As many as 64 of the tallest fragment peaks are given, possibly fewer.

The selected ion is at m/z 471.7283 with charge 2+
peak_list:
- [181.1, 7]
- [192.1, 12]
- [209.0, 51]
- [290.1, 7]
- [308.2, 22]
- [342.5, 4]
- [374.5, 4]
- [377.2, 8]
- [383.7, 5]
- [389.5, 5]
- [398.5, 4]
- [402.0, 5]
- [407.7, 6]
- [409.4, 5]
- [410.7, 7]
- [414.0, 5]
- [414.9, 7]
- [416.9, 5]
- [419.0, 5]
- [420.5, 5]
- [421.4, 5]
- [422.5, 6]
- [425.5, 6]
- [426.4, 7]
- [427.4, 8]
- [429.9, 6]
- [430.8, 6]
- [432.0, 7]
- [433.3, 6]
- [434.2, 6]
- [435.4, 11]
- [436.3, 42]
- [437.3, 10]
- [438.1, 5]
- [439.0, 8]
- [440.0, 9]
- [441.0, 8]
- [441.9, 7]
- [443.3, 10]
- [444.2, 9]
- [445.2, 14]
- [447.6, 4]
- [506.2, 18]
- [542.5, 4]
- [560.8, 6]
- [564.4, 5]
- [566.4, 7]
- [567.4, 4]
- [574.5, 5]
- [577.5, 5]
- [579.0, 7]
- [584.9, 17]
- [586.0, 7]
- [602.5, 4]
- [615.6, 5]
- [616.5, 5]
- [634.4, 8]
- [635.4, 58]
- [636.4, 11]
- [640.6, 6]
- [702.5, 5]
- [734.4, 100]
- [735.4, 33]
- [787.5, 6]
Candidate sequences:
  AHVEEAMR: high
Molecular formula: C38H63N13O13S | Explained intensity: 55% | Backbone bonds with an ion: 5 of 7 | Observed mass: 941.442 Da | Order taken from the database: A6-R8
Identified fragments: 181.1: a2+, 192.1: b2-NH3+, 209.0: b2+, 290.1: b3-H2O+, 308.2: b3+, 377.2: y3+, 427.4: y7-H2O++, 436.3: y7++, 437.3: b4+, 506.2: y4+, 635.4: y5+, 636.4: y5+ 13C, 734.4: y6+, 735.4: y6+ 13C

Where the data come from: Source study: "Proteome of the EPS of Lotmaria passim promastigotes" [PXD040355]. The study characterises the protein composition of extracellular polymeric substances (EPS) with extracellular vesicles secreted by promastigotes of the honeybee trypanosomatid parasite Lotmaria passim. EPS from late-log cultures was collected by ultracentrifugation and profiled by LC-MS/MS, and the protein list was compared with published vesicle proteomes of other trypanosomatids. Experimental condition: organism: Lotmaria passim; material: extracellular polymeric substances with extracellular vesicles from promastigotes; time: late-log phase; extract: 100,000 x g ultracentrifugation pellet, in-gel trypsin digest. The protein sample was treated with trypsin for digestion. Instrument used: LTQ Orbitrap Velos. Fragmentation used: CID. Low-resolution MS/MS; allow 0.5 m/z on fragment masses.